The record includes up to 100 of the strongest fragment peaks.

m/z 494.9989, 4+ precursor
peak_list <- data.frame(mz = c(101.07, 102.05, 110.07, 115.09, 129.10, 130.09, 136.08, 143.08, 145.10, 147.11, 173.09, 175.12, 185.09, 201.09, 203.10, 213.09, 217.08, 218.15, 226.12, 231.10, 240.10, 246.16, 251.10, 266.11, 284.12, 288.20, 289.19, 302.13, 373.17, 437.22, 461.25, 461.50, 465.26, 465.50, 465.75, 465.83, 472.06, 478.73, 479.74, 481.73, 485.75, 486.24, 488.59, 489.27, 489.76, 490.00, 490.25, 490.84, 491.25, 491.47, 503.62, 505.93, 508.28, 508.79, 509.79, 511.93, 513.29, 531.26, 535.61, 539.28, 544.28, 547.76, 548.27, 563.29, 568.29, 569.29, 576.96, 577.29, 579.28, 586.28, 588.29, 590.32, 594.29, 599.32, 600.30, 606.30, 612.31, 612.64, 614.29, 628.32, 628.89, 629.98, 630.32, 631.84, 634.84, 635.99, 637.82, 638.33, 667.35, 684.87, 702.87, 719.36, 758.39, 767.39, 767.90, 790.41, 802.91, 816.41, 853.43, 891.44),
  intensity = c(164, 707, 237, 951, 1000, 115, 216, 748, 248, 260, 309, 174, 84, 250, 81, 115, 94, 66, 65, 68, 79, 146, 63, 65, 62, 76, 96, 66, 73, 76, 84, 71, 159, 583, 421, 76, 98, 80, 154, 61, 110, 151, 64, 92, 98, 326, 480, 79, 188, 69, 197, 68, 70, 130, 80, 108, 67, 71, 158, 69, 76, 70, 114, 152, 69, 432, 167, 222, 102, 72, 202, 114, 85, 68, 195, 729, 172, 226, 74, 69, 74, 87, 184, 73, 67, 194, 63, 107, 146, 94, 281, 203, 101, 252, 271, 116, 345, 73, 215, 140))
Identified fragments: {"102.05": "Imm-E", "115.09": "a2", "129.10": "y1-H2O", "130.09": "y1-NH3", "143.08": "b2", "145.10": "y3 2+", "147.11": "y1", "218.15": "y2", "289.19": "y3", "373.17": "b4", "437.22": "y9-H2O 2+", "479.74": "b10 2+", "489.27": "y5", "511.93": "y15 3+", "535.61": "y16 3+", "569.29": "y17 3+", "590.32": "y6", "594.29": "b12 2+", "612.31": "y18 3+", "612.64": "y18 3+ M+1", "631.84": "y12 2+", "635.99": "y19 3+", "667.35": "y13 2+", "702.87": "y14 2+", "719.36": "y7", "758.39": "y15-H2O 2+", "767.39": "y15 2+", "767.90": "y15 2+ M+1", "790.41": "y8", "802.91": "y16 2+", "853.43": "y17 2+", "891.44": "y9"}
Call: AAETAEAAKN(deam)KTAETAEAAK (95%)
Mods: deamidation on N10
Formula: C81H137N23O34
Precursor mass error: -1.7 ppm
Share of listed intensity explained: 46%
Bonds covered: 17 of 19
Precursor neutral mass: 1975.966 Da

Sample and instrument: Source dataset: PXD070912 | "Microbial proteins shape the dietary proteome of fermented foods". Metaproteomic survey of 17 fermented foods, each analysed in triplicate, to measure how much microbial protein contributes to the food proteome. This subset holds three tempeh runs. Enzyme used for proteolysis: trypsin. Precursors were fragmented using HCD; instrument: Orbitrap Exploris 480.